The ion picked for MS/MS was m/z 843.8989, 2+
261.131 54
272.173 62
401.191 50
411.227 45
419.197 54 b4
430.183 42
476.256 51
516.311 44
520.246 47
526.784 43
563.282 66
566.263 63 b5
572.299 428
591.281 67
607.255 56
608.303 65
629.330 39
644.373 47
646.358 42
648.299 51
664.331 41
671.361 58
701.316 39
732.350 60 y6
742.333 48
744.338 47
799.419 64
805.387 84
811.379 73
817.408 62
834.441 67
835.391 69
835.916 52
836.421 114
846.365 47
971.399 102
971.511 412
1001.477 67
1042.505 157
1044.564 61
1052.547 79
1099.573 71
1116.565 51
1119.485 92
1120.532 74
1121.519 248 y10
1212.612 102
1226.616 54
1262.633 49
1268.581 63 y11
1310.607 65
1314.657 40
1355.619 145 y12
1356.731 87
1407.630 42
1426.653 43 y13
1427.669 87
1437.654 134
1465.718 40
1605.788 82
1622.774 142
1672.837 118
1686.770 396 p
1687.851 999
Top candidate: IM[+15.9949]ASFGNFANDNEIK
Reliability: 90%
Molecular formula: C73H111N19O25S | Calculated monoisotopic mass: 1685.7719 Da | Precursor error: +6.7 ppm | Explained intensity: 17% | Cleavages seen: 5 of 14 | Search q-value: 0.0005 | Source protein: Huntingtin (HTT, P42858) | Neutral mass: 1685.783 Da | Residues whose order the peaks leave open: I1-M2, G6-A9, N10-K15

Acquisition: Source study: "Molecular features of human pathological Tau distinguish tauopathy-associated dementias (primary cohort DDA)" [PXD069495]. Species of origin: Homo sapiens. The sample: material: cerebral cortex; clinical group: chronic traumatic encephalopathy; extract: sarkosyl-insoluble fraction. Digestion protease: trypsin. Measured on timsTOF Pro.